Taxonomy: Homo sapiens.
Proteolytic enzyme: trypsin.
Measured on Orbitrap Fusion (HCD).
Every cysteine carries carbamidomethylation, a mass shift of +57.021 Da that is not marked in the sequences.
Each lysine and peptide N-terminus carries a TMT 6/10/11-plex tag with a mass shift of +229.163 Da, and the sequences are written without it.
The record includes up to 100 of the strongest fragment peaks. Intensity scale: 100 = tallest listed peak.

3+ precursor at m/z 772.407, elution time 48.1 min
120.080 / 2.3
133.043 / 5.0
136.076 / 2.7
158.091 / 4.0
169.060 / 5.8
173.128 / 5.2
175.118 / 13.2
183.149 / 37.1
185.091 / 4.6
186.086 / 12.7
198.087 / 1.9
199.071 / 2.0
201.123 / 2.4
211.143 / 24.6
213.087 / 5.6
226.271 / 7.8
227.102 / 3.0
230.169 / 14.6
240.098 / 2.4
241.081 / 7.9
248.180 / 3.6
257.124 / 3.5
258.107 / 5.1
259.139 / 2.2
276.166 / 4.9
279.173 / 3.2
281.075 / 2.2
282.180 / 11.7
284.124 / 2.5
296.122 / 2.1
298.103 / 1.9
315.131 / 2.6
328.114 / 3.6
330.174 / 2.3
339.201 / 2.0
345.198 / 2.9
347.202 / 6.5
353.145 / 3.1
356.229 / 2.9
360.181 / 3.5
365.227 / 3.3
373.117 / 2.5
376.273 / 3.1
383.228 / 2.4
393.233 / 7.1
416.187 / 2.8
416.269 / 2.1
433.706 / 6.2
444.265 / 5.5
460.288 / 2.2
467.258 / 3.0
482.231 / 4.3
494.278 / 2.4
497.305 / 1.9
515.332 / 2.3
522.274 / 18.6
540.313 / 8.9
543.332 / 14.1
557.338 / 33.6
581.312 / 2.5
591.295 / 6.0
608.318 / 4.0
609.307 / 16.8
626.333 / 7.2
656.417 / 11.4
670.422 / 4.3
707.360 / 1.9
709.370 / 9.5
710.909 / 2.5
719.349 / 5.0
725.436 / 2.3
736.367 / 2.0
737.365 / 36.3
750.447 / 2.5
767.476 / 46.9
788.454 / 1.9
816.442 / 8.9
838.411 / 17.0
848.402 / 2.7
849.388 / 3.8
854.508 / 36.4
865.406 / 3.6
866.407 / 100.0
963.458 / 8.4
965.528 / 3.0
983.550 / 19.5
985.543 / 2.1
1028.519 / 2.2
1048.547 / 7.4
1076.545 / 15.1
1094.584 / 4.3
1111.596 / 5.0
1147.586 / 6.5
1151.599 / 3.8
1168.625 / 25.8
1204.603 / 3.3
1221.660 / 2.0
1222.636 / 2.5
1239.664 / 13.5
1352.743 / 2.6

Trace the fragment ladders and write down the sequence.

The neutral mass calculated from the precursor m/z 772.407 and charge 3+ is 2314.199 Da.

y ladder, starting at 19.018 for water plus a proton, read from the C-terminus:
y1 175.118: +156.100 = R
y2 276.166: +101.048 = T
y3 347.202: +71.036 = A
y4 460.288: +113.086 = L/I
y5 557.338: +97.050 = P
y6 670.422: +113.084 = L/I
y7 767.476: +97.054 = P
y8 854.508: +87.032 = S
y9 983.550: +129.042 = E
y11 1168.625: +185.075 = a gap consistent with A + N, or G + Q
y12 1239.664: +71.039 = A
y13 1352.743: +113.079 = L/I
Difference between MH+ and the last y ion: 962.46 = an open gap

Take a proton (1.007) as the start and read the b series from the N-terminus:
b1 393.233: +392.226 = Y with the terminal +229.16
b2 522.274: +129.041 = E
b3 609.307: +87.033 = S
b4 737.365: +128.058 = Q
b5 866.407: +129.042 = E
b6 963.458: +97.051 = P
b7 1076.545: +113.087 = L/I
b8 1147.586: +71.041 = A
b9 1204.603: +57.017 = G

Between the cleavages of b 1204.603 and y 983.550, by the precursor mass: 128.06 = Q

Peptide match YESQEPLAGQESPLPLATR; calc. mass 2314.201 Da. The mass differences alone cannot distinguish L from I.

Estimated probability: 99%
What each peak is: 175.118 (y(1)) | 276.166 (y(2)) | 347.202 (y(3)) | 460.288 (y(4)) | 557.338 (y(5)) | 279.173 (y(5)²⁺) | 670.422 (y(6)) | 767.476 (y(7)) | 854.508 (y(8)) | 983.550 (y(9)) | 1168.625 (y(11)) | 1239.664 (y(12)) | 1352.743 (y(13)) | 393.233 (b(1)) | 522.274 (b(2)) | 609.307 (b(3)) | 737.365 (b(4)) | 866.407 (b(5)) | 963.458 (b(6)) | 1076.545 (b(7)) | 1147.586 (b(8)) | 1204.603 (b(9)) | 158.091 (y(1)-NH3) | 259.139 (y(2)-NH3) | 330.174 (y(3)-NH3) | 540.313 (y(5)-NH3) | 750.447 (y(7)-NH3) | 1094.584 (y(10)-NH3) | 1151.599 (y(11)-NH3) | 1221.660 (y(12)-H2O) | 1222.636 (y(12)-NH3) | 591.295 (b(3)-H2O) | 719.349 (b(4)-H2O) | 848.402 (b(5)-H2O) | 849.388 (b(5)-NH3) | 494.278 (a(2)) | 581.312 (a(3)) | 709.370 (a(4)) | 838.411 (a(5)) | 1048.547 (a(7)) | 183.149 (int PL-CO) | 185.091 (int SP) | 186.086 (int GQ) | 211.143 (int PL) | 227.102 (int EP) | 240.098 (int QE-H2O) | 257.124 (int AGQ) | 258.107 (int QE) | 282.180 (int PLA) | 315.131 (int GQE) | 339.201 (int PLAG) | 383.228 (int PLAT) | 467.258 (int PLAGQ) | 136.076 (Y immonium) | 230.169 (intact tag)